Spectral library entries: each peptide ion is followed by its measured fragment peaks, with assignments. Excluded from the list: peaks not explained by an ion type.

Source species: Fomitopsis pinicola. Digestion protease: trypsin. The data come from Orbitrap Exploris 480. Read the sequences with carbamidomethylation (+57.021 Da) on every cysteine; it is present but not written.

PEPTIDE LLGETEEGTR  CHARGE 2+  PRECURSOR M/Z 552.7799
175.119	88	y1
199.181	559	a2
227.176	148	b2
333.188	48	y3
462.230	74	y4
591.274	79	y5
692.322	190	y6
821.365	78	y7
860.383	50	y8-H2O
878.387	999	y8
991.480	175	y9
P(correct): 99%

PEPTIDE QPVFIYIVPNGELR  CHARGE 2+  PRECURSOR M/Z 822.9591
120.081	333	imm. F
136.075	216	imm. Y
175.119	227	y1
208.108	201	b2-H2O
308.160	175	b3-NH3
325.186	170	b3
455.230	242	b4-NH3
568.314	185	b5-NH3
685.368	456	y6
813.958	475	prec-H2O^2+
814.459	604	prec-NH3^2+
897.519	377	y8
1060.576	999	y9
1173.662	293	y10
1320.733	246	y11
1419.816	206	y12
P(correct): 99%

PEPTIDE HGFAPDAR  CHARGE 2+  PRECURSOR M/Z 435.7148
120.081	233	imm. F
158.092	89	y1-NH3
167.093	46	a2
175.119	999	y1
195.088	181	b2
205.097	26	int GF
213.087	47	int PD
229.130	59	y2-NH3
246.157	471	y2
324.144	54	b3-H2O
342.155	63	b3
361.180	33	y3
441.208	29	y4-NH3
529.273	45	y5
625.270	46	b6
676.336	90	y6
733.365	242	y7
P(correct): 99%

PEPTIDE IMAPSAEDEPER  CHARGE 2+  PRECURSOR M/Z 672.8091
217.137	705	a2
245.132	980	b2
401.215	330	y3
515.228	757	y9^2+
530.256	313	y4
550.748	143	y10^2+
645.288	241	y5
774.333	157	y6
845.361	320	y7
932.400	586	y8
1029.442	999	y9
1100.490	514	y10
1231.524	249	y11
P(correct): 99%